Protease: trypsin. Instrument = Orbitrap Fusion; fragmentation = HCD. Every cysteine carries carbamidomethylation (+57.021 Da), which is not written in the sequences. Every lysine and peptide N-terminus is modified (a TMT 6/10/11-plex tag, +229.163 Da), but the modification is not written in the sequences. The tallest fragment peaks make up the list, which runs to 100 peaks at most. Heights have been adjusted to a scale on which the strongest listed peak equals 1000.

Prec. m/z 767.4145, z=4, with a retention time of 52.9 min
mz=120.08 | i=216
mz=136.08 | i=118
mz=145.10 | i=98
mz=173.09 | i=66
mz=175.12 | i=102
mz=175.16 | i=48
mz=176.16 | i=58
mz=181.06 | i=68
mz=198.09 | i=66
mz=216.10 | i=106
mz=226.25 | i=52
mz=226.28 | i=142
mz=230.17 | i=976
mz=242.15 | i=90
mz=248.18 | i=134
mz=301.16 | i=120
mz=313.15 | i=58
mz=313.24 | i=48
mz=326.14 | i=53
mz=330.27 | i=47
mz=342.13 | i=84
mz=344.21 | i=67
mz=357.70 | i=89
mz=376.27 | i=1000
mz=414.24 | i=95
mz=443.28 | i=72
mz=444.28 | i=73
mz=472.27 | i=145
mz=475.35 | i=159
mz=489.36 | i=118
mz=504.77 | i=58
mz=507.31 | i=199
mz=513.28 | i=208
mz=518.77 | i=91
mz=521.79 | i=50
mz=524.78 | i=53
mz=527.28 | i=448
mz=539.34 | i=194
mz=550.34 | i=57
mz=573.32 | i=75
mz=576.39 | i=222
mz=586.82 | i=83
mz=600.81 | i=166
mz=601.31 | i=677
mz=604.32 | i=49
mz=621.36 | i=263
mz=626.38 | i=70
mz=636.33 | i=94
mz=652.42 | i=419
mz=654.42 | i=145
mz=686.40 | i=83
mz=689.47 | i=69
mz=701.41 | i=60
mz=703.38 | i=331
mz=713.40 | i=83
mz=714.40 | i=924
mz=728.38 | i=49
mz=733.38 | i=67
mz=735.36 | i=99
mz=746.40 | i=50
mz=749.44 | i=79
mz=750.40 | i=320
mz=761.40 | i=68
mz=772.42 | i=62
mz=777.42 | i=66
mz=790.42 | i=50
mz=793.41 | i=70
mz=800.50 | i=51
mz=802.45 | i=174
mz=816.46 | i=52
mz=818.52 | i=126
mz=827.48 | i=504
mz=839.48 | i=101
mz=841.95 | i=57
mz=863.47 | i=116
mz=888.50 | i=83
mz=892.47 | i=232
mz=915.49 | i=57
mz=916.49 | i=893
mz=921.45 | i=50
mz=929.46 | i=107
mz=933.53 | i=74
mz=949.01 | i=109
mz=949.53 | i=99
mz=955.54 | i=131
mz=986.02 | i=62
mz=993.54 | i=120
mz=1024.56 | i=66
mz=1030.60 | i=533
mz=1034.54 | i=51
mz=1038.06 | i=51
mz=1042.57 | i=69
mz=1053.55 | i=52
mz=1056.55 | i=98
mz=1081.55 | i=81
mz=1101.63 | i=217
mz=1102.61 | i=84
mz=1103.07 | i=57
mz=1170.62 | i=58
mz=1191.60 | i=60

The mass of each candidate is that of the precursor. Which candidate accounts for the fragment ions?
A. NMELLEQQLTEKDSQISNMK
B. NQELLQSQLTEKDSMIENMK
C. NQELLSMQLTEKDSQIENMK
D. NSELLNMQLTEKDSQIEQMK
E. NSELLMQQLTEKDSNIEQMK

The answer is B. The b and y ion matches total 7 for A, 20 for B, 10 for C, 4 for D and 3 for E.

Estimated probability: 0.99
Marked peaks: 230.17 -> intact tag, 344.21 -> b1+, 376.27 -> y1+, 444.28 -> a2+, 472.27 -> b2+, 507.31 -> y2+, 573.32 -> a3+, 601.31 -> b3+, 604.32 -> y3-NH3+, 621.36 -> y3+, 686.40 -> a4+, 703.38 -> internal TEKD, 714.40 -> b4+, 733.38 -> y4-NH3+, 750.40 -> y4+, 777.42 -> y9++, 827.48 -> b5+, 841.95 -> y10++, 863.47 -> y5+, 892.47 -> y11++, 949.01 -> y12++, 955.54 -> b6+, 993.54 -> b13++, 1024.56 -> b7-H2O+, 1042.57 -> b7+, 1056.55 -> y14++, 1081.55 -> y7+, 1170.62 -> b8+